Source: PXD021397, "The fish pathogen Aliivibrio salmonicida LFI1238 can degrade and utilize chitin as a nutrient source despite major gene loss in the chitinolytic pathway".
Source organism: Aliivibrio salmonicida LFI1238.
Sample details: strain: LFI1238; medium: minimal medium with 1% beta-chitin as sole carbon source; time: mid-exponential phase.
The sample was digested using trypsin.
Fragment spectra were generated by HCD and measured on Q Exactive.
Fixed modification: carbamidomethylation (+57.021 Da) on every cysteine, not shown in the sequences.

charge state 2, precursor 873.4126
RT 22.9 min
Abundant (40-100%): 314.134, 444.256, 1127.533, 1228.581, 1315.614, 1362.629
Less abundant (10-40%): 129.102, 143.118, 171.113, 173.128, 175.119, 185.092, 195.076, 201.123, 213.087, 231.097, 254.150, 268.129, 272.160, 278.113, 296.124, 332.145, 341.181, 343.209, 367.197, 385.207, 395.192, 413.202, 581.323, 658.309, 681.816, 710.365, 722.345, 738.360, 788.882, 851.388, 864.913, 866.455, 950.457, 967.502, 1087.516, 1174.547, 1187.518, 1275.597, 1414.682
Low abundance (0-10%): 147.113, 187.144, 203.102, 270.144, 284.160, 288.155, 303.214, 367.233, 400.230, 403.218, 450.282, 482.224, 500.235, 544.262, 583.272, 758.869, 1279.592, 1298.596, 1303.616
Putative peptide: ETTVSTCTGVEMFRK (confidence 0.99)
PTMs: only the fixed ones
Elemental formula: C72H120N20O26S2
Matched intensity: 49%
Cleavages seen: 12 of 14
Protein: Elongation factor Tu (tuf, B6ENS0)
Taxon: Aliivibrio salmonicida
Observed mass: 1744.811 Da
Fragment ions:
ion	m/z
y1-H2O	129.102
y1	147.113
internal TV-CO	173.128
internal TV	201.123
a2	203.102
b2-H2O	213.087
b2	231.097
internal TVS-H2O	270.144
internal TVS	288.155
y2	303.214
b3-H2O	314.134
b3	332.145
b4-H2O	413.202
y3	450.282
b5-H2O	500.235
y4	581.323
y11^2+	658.309
y5	710.365
y7	866.455
y8	967.502
y9	1127.533
y10	1228.581
y11-NH3	1298.596
y11	1315.614
y12	1414.682
Likely interfering peptide: GITISTSHVEYDTPAR/2 at m/z 873.94, with b2 171.113, y1 175.119, b3 272.160, y3 343.209, y4 444.256, y6 722.345, y7 851.388, y8 950.457, y9 1087.516, y10 1174.547, y11 1275.597, b12 1303.616, y12 1362.629